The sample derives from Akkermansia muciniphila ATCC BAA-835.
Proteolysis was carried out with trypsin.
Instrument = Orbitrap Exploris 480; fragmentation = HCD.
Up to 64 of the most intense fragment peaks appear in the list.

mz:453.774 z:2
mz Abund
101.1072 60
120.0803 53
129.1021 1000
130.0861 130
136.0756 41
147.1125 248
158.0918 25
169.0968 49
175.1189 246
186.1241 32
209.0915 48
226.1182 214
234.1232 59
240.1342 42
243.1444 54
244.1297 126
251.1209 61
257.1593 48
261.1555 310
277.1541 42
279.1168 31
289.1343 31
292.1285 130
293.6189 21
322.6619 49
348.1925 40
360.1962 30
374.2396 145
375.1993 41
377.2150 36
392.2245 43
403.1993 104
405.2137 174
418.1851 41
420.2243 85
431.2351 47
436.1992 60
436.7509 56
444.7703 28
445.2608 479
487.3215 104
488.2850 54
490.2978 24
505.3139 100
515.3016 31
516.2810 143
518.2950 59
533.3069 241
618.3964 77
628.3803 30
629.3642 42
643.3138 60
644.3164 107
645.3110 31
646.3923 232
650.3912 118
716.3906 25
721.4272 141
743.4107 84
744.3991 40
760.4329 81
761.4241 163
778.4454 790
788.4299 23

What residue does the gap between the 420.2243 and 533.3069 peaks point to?
The spacing comes out at 113.0826. That corresponds to leucine or isoleucine (L/I), residue mass 113.0841.

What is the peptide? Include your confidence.
KGAYLLNK
Estimated probability: 0.99

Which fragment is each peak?
101.11 = a1 | 129.10 = y1-H2O | 130.09 = y1-NH3 | 136.08 = imm Y | 147.11 = y1 | 169.10 = b2-NH3 | 186.12 = b2 | 240.13 = b3-NH3 | 243.14 = y2-H2O | 244.13 = y2-NH3 | 257.16 = b3 | 261.16 = y2 | 277.15 = internal-YL | 292.13 = internal-GAY | 348.19 = internal-AYL | 374.24 = y3 | 403.20 = b4-NH3 | 405.21 = internal-GAYL | 420.22 = b4 | 444.77 = precursor-H2O++ | 445.26 = precursor-NH3++ | 487.32 = y4 | 505.31 = a5 | 515.30 = b5-H2O | 516.28 = b5-NH3 | 533.31 = b5 | 618.40 = a6 | 628.38 = b6-H2O | 629.36 = b6-NH3 | 646.39 = b6 | 650.39 = y5 | 721.43 = y6 | 743.41 = b7-NH3 | 760.43 = b7 | 761.42 = y7-NH3 | 778.45 = y7

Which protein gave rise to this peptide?
Large ribosomal subunit protein uL22 (rplV, B2UMT4), residues 42 to 49.

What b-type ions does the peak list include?
b2, b3, b4, b5, b6 and b7.

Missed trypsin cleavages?
Yes: after K1 (1 in all).